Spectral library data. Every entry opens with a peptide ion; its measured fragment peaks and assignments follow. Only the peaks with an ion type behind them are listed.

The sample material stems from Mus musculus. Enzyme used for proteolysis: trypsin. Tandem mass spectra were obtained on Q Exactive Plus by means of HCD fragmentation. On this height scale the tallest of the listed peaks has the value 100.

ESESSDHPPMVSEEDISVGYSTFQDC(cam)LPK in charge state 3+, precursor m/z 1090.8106
(226.1538,4.60) [y2-H2O]
(244.1646,49.22) [y2]
(245.0752,8.05) [internal-ED]
(298.1383,10.03) [internal-VSE-H2O]
(316.1493,4.43) [internal-VSE]
(328.1117,8.23) [b3-H2O]
(346.1231,11.42) [b3]
(356.1067,8.56) [internal-EED-H2O]
(357.2478,10.00) [y3]
(374.1165,7.66) [internal-EED]
(391.1587,4.03) [internal-FQD]
(461.1493,34.30) [internal-SEED]
(517.2798,20.53) [y4]
(632.3089,15.47) [y5]
(743.3405,7.12) [y6-NH3]
(760.3629,17.68) [y6]
(772.2722,11.60) [b7]
(828.8171,7.88) [b15++]
(885.3558,11.30) [b16++]
(907.4317,29.83) [y7]
(1008.4798,28.54) [y8]
(1079.4100,13.44) [b10-H2O]
(1095.5117,52.78) [y9]
(1097.4199,13.75) [b10]
(1178.4768,21.68) [b11-H2O]
(1196.4866,31.01) [b11]
(1258.5760,30.15) [y10]
(1265.5070,11.46) [b12-H2O]
(1283.5038,7.17) [b12]
(1315.5983,100.00) [y11]
(1394.5458,7.81) [b13-H2O]
(1412.5642,8.65) [b13]
(1501.6919,32.06) [y13]
(1523.6046,3.92) [b14-H2O]
(1541.6018,9.73) [b14]
(1638.6168,8.28) [b15-H2O]
(1656.6232,25.32) [b15]
(1769.7028,11.57) [b16]
(1838.7341,7.19) [b17-H2O]
Probability: 99%